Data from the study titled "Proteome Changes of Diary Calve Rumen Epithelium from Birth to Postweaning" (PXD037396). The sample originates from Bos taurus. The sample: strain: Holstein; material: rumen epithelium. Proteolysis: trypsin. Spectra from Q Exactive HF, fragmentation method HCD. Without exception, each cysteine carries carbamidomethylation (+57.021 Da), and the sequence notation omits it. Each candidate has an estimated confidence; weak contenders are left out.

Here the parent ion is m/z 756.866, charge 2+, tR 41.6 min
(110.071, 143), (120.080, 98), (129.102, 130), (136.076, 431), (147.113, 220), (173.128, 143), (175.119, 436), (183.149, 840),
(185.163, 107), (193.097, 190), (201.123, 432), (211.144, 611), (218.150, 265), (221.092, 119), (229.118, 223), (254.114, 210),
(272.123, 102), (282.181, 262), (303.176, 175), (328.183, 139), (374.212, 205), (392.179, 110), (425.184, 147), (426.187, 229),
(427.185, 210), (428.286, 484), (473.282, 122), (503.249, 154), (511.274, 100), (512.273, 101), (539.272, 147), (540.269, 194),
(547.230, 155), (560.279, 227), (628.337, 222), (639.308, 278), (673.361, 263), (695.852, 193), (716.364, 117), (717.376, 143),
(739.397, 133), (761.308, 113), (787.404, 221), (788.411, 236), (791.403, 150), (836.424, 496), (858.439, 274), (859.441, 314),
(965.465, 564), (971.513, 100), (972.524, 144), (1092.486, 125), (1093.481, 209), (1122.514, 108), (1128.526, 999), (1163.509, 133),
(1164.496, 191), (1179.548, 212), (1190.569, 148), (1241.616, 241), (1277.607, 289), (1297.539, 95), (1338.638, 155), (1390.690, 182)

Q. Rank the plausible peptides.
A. SSPLYEYIQEQR
Estimated probability: 99%

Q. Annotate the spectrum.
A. immonium Y = 136.076, y1 = 175.119, b3-H2O = 254.114, b3 = 272.123, y2 = 303.176, internal-PLYE = 503.249, y4 = 560.279, y5 = 673.361, y6 = 836.424, y7 = 965.465, y8 = 1128.526, y9 = 1241.616
Probably co-isolated: ADRDESSPYAAMLAAQDVAQR [z=3] - y3 = 374.212, y4 = 473.282, y6 = 716.364, b7 = 761.308, y7 = 787.404, y8 = 858.439